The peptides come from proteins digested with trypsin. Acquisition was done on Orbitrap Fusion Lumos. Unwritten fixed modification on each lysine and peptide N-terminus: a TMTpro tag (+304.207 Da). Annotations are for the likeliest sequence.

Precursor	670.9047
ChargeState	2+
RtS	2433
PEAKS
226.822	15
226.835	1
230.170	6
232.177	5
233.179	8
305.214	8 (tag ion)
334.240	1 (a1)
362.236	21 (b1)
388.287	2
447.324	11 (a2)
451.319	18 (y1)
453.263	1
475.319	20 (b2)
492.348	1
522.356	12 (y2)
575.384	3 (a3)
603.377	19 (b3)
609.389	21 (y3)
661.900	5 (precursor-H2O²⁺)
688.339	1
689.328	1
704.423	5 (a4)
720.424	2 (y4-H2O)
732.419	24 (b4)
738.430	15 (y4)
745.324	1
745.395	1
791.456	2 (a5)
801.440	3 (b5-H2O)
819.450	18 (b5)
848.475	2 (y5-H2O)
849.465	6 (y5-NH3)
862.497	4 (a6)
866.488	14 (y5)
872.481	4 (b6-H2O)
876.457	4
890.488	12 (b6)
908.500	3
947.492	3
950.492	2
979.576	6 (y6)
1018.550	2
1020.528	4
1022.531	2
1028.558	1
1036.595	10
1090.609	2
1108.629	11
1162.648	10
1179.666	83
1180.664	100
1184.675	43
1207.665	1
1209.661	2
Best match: GIQESAK, probability 0.99
Precursor mass error: -0.6 ppm
Residues whose order the peaks leave open: none